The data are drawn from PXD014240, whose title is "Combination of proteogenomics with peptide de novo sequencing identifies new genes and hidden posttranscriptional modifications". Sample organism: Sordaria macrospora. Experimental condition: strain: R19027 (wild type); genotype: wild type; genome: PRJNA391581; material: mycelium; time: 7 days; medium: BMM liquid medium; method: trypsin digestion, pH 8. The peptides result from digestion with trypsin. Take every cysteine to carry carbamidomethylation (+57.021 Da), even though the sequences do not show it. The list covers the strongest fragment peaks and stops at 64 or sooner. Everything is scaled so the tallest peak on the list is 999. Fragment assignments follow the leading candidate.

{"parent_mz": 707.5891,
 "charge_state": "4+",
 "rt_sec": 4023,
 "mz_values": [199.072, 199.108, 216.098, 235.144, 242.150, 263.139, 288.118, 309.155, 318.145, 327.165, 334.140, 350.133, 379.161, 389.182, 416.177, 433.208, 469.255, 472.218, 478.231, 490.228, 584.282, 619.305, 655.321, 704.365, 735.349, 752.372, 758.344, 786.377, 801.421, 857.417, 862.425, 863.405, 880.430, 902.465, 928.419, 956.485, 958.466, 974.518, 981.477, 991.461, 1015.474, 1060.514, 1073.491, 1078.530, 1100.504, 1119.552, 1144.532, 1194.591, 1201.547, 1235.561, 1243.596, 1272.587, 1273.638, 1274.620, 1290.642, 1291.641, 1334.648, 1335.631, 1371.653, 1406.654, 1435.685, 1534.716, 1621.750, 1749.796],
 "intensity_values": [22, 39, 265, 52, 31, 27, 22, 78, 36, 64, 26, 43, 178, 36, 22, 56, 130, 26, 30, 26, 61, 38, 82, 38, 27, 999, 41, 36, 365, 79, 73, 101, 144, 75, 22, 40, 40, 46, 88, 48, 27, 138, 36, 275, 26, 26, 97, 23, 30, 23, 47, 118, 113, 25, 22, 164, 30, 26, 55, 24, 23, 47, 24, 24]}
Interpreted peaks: 469.255 = y3 +FFR | 584.282 = y4 +D | 655.321 = y5 +A | 752.372 = y6 +P | 880.430 = y7 +Q | 981.477 = y8 +T | 1078.530 = y9 +P | 1335.631 = y11 +EQ | 216.098 = b2 +TN | 379.161 = b3 +Y | 478.231 = b4 +V | 1235.561 = b11 | 1435.685 = b13 +VT | 1621.750 = b15 +GE | 1749.796 = b16 +Q | 735.349 = y6-NH3 | 862.425 = y7-H2O | 863.405 = y7-NH3 | 1060.514 = y9-H2O | 199.072 = b2-NH3 | 199.108 = internal PT | 235.144 = internal YV-CO | 263.139 = internal YV | 288.118 = internal TGE | 309.155 = internal QPT-H2O | 327.165 = internal QPT | 334.140 = internal ADF | 416.177 = internal TGEQ
Peptide matches:
- TNYVATTAFHEVTGEQPTQPADFFR (prob. 99%)
PTMs: none
Formula: C127H183N33O41
Bonds covered: 14 of 24
Taxon: Sordaria macrospora
Measured neutral mass: 2826.327 Da
Order not fixed by the main ion series: T1-N2, A5-E11, V12-T13, F23-R25
Probably mixed in: AVAYDVPIPGYATPSTNNLR [z=3] - 242.150 = b3 | 619.305 = b6 | 704.365 = y6 | 801.421 = y7 | 902.465 = y8 | 1290.642 = y12